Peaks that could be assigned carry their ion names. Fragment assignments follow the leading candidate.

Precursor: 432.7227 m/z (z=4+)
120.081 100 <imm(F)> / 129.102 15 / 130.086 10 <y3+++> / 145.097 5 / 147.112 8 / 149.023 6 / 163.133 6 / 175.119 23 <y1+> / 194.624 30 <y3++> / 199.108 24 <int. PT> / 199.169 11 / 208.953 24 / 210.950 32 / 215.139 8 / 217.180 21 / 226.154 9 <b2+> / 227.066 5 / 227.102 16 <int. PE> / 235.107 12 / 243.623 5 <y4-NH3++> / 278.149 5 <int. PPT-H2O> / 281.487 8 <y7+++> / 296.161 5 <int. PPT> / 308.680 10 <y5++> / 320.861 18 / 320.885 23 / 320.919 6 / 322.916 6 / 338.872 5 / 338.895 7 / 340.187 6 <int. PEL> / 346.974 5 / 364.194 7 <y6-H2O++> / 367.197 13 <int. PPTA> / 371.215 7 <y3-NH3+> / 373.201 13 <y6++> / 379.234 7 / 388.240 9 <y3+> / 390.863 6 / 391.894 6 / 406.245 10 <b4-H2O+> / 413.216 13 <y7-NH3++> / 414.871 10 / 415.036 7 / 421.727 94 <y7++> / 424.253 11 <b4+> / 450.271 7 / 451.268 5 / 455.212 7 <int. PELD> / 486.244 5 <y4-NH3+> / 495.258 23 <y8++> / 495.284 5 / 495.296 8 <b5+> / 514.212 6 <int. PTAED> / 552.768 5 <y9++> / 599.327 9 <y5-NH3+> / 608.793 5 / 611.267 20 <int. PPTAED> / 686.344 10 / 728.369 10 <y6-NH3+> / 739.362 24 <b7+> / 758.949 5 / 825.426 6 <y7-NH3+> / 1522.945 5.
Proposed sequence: KPPTAEDFPELDGRR - very high
Modified residues: none; Calculated monoisotopic mass: 1726.8638 Da; Intensity explained: 65%; Observed mass: 1726.862 Da; Order not shown by the fragments: K1-P2, P3-T4, L11-D12, G13-R14

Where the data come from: The sample was digested using trypsin. The mass spectrometer was Orbitrap Fusion.